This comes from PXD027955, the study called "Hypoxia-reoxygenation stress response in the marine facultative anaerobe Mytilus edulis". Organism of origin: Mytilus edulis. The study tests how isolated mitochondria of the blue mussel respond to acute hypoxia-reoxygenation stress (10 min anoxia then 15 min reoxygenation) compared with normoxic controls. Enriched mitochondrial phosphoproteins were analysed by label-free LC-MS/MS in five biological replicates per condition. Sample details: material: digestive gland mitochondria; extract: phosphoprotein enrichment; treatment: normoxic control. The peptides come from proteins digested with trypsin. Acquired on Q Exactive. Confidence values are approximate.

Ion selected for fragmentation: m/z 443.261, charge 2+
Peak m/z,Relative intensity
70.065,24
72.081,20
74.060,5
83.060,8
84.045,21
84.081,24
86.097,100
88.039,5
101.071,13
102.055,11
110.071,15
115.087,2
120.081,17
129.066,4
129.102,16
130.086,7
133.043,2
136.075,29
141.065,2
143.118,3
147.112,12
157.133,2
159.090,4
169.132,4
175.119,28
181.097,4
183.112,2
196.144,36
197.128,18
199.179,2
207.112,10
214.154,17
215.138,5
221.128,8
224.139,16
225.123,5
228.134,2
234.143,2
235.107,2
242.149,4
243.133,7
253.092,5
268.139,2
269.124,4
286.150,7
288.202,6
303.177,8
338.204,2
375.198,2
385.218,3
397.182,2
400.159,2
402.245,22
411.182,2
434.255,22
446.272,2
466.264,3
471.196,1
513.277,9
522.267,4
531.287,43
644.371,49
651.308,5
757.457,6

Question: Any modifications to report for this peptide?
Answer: No, none.

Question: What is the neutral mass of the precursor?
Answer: 884.507 Da = 2 × (m/z − 1.00728).

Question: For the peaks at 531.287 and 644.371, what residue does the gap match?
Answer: A difference of 113.084 is observed; it matches leucine or isoleucine (L/I), residue mass 113.084.

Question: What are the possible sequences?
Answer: QLIEVQR (very strong)

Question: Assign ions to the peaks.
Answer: 86.097 is imm(L/I), 644.371 is y5, 531.287 is y4, 175.119 is y1, 434.255 is precursor-H2O 2+, 402.245 is y3, 84.045 is imm(E-H2O), 72.081 is imm(V), 214.154 is a2, 224.139 is b2-H2O, 101.071 is a1, 102.055 is imm(E), 513.277 is y4-H2O, 303.177 is y2, 243.133 is int IE, 286.150 is y2-NH3, 757.457 is y6, 215.138 is int IE-CO, 225.123 is b2-NH3, 242.149 is b2, 385.218 is y3-NH3, 466.264 is b4-H2O, 338.204 is b3-NH3, 228.134 is int VQ

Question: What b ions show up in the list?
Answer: b2.